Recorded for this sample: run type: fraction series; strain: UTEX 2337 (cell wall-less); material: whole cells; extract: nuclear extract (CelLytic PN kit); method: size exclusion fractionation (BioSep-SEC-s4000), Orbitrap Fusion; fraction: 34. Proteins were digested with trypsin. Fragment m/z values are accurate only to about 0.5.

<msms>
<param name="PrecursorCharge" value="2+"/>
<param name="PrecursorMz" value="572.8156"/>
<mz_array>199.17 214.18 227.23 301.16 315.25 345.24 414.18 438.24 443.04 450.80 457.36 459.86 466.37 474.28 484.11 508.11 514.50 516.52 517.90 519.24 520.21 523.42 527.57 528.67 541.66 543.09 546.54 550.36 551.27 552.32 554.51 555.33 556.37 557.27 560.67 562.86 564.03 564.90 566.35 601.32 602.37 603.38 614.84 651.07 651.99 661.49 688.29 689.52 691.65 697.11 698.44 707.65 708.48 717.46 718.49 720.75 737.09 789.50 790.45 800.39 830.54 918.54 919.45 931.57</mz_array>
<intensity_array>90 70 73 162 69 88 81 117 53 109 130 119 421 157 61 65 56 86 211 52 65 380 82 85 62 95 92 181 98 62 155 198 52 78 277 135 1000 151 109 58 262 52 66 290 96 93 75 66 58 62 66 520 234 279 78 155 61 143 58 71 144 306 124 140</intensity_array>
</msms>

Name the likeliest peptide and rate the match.
1. VNTLDKEIGR | 99%

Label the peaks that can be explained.
| m/z | ion |
|---|---|
| 345.24 | y3 |
| 474.28 | y4 |
| 602.37 | y5 |
| 717.46 | y6 |
| 830.54 | y7 |
| 931.57 | y8 |
| 466.37 | y8^2 |
| 523.42 | y9^2 |
| 315.25 | b3 |
| 800.39 | b7 |
| 564.03 | parent-H2O^2 |
| 603.38 | y5+i |
| 718.49 | y6+i |

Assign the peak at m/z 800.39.
The annotation at m/z 800.39 is b7, which stands for the first 7 residues (VNTLDKE), charge 1+.

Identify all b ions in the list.
b3 and b7.

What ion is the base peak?
The annotation at m/z 564.03 is parent-H2O^2, which stands for the whole peptide after loss of water.